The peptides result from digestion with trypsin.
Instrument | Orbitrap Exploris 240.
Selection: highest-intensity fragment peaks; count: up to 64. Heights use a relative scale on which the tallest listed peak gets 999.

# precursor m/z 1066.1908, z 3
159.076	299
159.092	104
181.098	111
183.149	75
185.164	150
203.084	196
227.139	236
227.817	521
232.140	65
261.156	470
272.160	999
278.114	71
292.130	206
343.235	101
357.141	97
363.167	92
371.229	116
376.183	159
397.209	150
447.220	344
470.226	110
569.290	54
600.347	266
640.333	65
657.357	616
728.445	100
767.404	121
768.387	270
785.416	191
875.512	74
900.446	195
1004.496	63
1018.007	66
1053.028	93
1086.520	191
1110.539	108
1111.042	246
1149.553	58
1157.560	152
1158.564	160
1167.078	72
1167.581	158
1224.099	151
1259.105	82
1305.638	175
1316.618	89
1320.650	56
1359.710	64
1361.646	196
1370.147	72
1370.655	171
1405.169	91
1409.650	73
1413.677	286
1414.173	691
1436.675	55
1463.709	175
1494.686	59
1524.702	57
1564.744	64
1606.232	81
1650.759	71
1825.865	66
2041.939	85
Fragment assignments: 261.156 -> y2; 376.183 -> y3; 447.220 -> y4; 657.357 -> y6; 785.416 -> y7; 900.446 -> y8; 1086.520 -> y9; 1157.560 -> y10; 1361.646 -> y12; 1053.028 -> y19++; 1110.539 -> y20++; 1167.078 -> y21++; 1224.099 -> y22++; 1305.638 -> y23++; 1370.147 -> y24++; 1413.677 -> y25++; 159.076 -> b2; 272.160 -> b3; 371.229 -> b4; 640.333 -> y6-NH3; 767.404 -> y7-H2O; 768.387 -> y7-NH3; 1158.564 -> y21-NH3++; 1405.169 -> y25-NH3++; 569.290 -> b6-H2O; 343.235 -> a4; 278.114 -> internal YN; 397.209 -> internal PIAD; 159.092 -> W immonium; 1111.042 -> y20++ 13C; 1167.581 -> y21++ 13C; 1370.655 -> y24++ 13C; 1414.173 -> y25++ 13C
Candidates:
  SALVSEYNIDASRLSTQGFAWDQPIADNK (99%)
Formula: C140H214N38O48; Explained intensity: 67%; Measured neutral mass: 3195.551 Da